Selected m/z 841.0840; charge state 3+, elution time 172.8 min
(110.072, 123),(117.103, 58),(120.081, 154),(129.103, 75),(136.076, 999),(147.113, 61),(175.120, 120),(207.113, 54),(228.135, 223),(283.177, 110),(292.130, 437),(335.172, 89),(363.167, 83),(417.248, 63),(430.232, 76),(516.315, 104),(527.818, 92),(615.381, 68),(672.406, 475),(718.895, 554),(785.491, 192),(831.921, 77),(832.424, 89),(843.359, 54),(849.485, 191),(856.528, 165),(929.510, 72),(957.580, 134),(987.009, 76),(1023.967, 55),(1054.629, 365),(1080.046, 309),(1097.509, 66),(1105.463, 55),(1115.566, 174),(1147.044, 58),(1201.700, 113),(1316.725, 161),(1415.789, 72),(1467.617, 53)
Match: AGYAGEDC[Carbamidomethyl]PK[Carbamidomethyl]VDFPTAIGVVLER
ID confidence: likely
Measured neutral mass: 2520.230 Da
Peaks accounted for: 120.081 (immonium F), 136.076 (immonium Y), 175.120 (y1), 283.177 (internal PK[Carbamidomethyl]), 292.130 (b3), 335.172 (a4), 363.167 (b4), 417.248 (y3), 516.315 (y4), 527.818 (y10++), 615.381 (y5), 672.406 (y6), 785.491 (y7), 849.485 (y15++), 856.528 (y8), 929.510 (y16++), 957.580 (y9), 987.009 (y17++), 1054.629 (y10), 1080.046 (y19++), 1115.566 (y20++), 1201.700 (y11), 1316.725 (y12), 1415.789 (y13), 1467.617 (b13)

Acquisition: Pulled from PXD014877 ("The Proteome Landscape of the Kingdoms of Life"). Experimental condition: organism: Gallus gallus; fraction: high-pH fraction 7. Peptides were generated by digestion with trypsin. Measured on Q Exactive (HCD).